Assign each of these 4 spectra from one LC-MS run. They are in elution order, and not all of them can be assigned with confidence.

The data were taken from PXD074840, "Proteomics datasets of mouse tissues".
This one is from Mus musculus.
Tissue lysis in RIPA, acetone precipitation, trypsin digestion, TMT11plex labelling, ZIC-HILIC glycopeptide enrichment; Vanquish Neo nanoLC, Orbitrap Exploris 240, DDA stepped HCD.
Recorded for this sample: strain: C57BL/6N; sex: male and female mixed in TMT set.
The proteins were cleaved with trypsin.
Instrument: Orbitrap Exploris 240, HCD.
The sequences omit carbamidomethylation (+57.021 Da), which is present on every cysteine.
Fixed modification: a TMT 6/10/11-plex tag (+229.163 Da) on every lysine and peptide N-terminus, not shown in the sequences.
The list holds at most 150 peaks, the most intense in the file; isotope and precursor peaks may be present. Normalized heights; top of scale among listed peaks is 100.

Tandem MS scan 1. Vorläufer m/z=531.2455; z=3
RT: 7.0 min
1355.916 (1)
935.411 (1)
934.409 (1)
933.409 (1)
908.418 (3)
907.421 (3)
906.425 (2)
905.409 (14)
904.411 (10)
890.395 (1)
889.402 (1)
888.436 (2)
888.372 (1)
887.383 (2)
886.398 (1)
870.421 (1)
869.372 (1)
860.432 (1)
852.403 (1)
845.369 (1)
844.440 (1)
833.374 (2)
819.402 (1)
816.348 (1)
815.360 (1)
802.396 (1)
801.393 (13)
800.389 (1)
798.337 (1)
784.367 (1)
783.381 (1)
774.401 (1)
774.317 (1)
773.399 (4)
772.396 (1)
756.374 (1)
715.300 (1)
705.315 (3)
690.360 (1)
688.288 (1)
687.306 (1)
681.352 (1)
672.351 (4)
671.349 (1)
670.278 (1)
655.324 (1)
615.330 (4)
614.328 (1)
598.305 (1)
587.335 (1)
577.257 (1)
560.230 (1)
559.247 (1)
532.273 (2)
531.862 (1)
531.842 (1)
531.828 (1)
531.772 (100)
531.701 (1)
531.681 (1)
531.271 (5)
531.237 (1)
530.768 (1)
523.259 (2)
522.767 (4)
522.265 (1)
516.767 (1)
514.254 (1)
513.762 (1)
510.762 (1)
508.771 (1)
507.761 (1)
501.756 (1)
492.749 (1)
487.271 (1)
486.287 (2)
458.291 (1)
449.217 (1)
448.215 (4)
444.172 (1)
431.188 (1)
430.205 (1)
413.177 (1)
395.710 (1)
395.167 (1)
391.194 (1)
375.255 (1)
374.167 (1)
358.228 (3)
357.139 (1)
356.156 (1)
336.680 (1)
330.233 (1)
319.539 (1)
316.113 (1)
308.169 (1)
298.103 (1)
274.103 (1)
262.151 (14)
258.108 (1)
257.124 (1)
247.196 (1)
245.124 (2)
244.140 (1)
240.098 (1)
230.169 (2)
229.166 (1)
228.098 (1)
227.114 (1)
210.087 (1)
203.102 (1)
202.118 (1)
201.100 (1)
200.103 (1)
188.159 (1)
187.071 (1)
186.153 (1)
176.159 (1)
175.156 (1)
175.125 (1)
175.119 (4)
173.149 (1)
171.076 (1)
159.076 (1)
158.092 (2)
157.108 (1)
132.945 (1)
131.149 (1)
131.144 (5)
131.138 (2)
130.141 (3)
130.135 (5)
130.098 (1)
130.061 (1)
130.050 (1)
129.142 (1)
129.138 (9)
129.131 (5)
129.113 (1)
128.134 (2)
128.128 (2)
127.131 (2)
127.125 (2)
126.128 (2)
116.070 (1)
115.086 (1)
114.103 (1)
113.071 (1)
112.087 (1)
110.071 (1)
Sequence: not identified
Observed mass: 1590.715 Da
A peptide near this m/z would explain some peaks: QQEGESR [z=2] - 175.12 -> y1; 262.15 -> y2; 391.19 -> y3; 448.22 -> y4; 486.29 -> b2; 577.26 -> y5; 615.33 -> b3; 672.35 -> b4; 705.32 -> y6; 801.39 -> b5

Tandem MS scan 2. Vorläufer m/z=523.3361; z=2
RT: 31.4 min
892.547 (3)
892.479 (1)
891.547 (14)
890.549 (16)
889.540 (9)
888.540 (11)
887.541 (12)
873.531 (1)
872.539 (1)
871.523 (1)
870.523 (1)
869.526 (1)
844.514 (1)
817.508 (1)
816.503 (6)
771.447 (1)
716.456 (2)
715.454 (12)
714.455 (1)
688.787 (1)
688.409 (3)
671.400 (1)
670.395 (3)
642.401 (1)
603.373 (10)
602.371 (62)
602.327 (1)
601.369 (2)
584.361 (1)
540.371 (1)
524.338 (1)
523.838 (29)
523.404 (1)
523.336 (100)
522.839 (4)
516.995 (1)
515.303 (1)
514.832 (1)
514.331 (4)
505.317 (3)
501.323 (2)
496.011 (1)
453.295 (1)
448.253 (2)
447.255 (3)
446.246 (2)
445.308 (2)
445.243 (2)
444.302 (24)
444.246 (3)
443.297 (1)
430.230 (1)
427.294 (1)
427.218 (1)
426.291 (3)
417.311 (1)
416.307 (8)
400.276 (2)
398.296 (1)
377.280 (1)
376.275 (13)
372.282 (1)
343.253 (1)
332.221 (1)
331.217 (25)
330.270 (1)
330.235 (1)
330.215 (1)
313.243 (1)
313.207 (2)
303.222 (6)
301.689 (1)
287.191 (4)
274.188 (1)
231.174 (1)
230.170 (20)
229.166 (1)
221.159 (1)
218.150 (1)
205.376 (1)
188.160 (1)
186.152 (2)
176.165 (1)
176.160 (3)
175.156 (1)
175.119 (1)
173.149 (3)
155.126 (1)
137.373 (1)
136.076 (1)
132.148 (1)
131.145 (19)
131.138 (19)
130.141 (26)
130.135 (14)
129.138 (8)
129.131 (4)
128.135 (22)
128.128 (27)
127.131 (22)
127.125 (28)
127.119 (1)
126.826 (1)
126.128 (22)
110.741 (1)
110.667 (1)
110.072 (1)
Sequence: not identified
Observed mass: 1044.658 Da

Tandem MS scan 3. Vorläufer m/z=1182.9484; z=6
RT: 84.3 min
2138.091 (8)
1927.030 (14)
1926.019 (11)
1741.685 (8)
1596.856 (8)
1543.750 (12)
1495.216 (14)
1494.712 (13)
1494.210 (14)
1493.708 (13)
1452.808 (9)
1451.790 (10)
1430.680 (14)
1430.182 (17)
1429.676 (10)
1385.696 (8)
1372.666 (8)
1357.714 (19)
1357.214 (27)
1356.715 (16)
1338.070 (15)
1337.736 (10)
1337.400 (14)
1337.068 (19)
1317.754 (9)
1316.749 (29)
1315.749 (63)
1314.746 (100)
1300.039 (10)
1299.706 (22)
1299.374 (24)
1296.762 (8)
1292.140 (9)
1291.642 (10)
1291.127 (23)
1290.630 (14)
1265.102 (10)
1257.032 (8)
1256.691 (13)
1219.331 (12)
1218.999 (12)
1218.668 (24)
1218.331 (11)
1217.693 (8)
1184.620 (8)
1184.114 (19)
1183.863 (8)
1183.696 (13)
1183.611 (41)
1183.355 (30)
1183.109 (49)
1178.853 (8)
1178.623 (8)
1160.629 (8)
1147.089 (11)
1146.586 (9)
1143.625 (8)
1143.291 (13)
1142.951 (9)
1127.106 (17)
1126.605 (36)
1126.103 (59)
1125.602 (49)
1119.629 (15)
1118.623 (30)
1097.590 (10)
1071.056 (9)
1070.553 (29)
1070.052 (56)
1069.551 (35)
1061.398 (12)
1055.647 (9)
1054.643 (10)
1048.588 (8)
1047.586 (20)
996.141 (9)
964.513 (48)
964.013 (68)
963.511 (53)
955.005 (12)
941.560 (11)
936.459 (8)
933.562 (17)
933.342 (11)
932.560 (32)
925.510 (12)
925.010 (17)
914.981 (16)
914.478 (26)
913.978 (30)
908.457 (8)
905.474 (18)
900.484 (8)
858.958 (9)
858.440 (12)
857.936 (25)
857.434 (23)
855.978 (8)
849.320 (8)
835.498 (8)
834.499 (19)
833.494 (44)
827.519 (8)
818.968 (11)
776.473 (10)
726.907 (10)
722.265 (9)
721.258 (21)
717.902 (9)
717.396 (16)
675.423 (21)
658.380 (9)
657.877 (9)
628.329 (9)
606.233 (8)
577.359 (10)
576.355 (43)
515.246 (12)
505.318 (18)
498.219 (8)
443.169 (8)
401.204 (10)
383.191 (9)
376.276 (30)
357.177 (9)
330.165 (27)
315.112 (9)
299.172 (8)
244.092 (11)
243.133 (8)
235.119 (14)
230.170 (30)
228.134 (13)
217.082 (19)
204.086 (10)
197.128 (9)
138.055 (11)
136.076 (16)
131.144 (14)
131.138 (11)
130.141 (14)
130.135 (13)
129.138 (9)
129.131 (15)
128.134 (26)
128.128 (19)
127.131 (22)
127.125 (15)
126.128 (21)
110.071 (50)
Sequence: no reliable match
Observed mass: 7091.647 Da

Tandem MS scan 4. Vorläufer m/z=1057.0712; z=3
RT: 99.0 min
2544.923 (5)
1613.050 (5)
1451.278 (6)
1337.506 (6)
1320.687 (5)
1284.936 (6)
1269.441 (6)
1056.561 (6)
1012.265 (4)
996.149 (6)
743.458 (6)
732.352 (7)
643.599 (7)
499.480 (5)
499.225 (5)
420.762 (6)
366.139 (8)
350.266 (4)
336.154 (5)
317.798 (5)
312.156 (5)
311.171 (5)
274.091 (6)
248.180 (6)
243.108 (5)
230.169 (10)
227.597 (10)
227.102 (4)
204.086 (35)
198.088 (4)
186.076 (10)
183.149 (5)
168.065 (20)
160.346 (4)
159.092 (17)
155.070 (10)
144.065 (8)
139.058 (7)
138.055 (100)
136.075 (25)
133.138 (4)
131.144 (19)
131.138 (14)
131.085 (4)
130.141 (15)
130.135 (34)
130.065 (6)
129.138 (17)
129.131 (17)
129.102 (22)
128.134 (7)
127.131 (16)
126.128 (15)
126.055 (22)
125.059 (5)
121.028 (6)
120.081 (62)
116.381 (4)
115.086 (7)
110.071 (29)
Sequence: not identified
Observed mass: 3168.192 Da